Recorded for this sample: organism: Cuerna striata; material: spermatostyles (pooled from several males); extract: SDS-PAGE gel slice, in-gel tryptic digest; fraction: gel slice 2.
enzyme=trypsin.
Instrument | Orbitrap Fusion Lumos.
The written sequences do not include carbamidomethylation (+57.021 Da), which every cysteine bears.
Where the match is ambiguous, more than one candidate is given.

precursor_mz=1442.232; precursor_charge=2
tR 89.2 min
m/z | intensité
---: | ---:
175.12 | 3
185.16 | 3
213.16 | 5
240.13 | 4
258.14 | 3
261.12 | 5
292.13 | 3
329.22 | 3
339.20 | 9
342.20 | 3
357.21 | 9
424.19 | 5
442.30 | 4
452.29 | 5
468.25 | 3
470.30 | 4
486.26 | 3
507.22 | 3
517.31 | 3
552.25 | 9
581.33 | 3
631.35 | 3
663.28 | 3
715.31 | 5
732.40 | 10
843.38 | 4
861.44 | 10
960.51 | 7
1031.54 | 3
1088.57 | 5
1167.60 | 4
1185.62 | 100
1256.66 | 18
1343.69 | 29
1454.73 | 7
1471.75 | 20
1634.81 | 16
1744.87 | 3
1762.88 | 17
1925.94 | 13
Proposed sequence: LVGSIVEPYYQYQSAPGAVETNSAALR (almost certain)
Monoisotopic mass: 2882.4450 Da; Intensity explained: 95%; Order not fixed by the main ion series: L1-V2, G3-S4, V6-Y9, S23-L26
Annotated peaks:
  175.12 y1
  185.16 a2
  213.16 b2
  240.13 GSI-H2O internal
  258.14 GSI internal
  261.12 PY internal
  292.13 YQ internal
  329.22 a4
  339.20 b4-H2O
  342.20 IVE internal
  357.21 b4
  424.19 PYY internal
  442.30 a5
  452.29 b5-H2O
  470.30 b5
  507.22 QYQS internal
  517.31 y5
  552.25 PYYQ internal
  631.35 y6
  715.31 PYYQY internal
  732.40 y7
  861.44 y8
  960.51 y9
  1031.54 y10
  1088.57 y11
  1185.62 y12
  1256.66 y13
  1343.69 y14
  1454.73 y15-NH3
  1471.75 y15
  1634.81 y16
  1744.87 y17-H2O
  1762.88 y17
  1925.94 y18